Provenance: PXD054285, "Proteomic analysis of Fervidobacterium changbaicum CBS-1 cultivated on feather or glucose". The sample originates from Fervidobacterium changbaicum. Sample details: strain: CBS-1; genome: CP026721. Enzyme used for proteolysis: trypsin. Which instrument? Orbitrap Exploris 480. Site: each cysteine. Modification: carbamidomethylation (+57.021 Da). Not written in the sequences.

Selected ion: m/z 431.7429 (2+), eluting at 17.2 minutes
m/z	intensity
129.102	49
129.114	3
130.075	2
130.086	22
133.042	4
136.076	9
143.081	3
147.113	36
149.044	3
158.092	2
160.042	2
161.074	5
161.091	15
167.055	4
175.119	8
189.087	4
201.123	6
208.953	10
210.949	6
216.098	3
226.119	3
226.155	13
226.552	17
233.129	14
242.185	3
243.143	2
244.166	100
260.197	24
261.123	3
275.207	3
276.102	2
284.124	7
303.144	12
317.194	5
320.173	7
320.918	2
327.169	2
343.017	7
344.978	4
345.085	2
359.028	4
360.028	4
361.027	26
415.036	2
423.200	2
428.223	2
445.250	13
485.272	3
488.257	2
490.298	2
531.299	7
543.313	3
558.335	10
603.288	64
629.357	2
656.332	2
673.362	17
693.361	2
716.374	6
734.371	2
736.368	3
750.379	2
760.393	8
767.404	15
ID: YRPADLK (85%)
Calculated mass: 861.4709 Da
Share of listed intensity explained: 39%
Bonds covered: 4 of 6
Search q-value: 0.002
Taxon: Fervidobacterium changbaicum
Residues whose order the peaks leave open: Y1-R2, P3-A4
Ions assigned:
y1-H2O	129.102
imm(R)	129.114
y1-NH3	130.086
imm(Y)	136.076
y1	147.113
y2-H2O	242.185
y2	260.197
PAD internal	284.124
b2-NH3	303.144
b2	320.173
b4	488.257
y5	543.313
b5	603.288
b6	716.374